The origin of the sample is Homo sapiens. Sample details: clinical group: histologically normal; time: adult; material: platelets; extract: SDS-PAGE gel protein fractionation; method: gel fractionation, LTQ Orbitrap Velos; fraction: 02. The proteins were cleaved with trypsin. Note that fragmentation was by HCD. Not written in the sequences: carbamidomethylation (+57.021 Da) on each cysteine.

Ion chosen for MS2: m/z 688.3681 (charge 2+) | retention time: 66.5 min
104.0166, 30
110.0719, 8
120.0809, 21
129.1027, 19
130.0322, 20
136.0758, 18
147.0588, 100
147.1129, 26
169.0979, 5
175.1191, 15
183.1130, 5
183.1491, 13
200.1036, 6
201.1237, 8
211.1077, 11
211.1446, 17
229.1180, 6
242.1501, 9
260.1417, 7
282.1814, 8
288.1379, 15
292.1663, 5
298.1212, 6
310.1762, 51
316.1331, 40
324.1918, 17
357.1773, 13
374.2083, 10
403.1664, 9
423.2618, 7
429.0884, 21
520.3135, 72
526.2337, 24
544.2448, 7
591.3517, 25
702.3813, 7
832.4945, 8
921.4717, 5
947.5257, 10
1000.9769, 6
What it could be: {"[Acetyl]-ICLDLQAPLYK": "confident, 99%"}
PTMs: acetylation on the N-terminus
Formula: C63H102N14O18S
Calculated monoisotopic mass: 1374.7217 Da
Matched intensity: 61%
Taxon: Homo sapiens
Observed mass: 1374.722 Da
Fragment annotation: 129.1027 [y1-H2O] | 136.0758 [imm(Y)] | 147.1129 [y1] | 169.0979 [int AP] | 183.1491 [int PL-CO] | 200.1036 [int QA] | 201.1237 [int LD-CO] | 211.1446 [int PL] | 229.1180 [int LD] | 242.1501 [int LQ] | 282.1814 [int APL] | 288.1379 [a2] | 292.1663 [y2-H2O] | 298.1212 [b2-H2O] | 310.1762 [y2] | 316.1331 [b2] | 357.1773 [int DLQ] | 374.2083 [int PLY] | 423.2618 [y3] | 520.3135 [y4] | 526.2337 [b4-H2O] | 544.2448 [b4] | 591.3517 [y5] | 702.3813 [y6-NH3] | 832.4945 [y7] | 947.5257 [y8]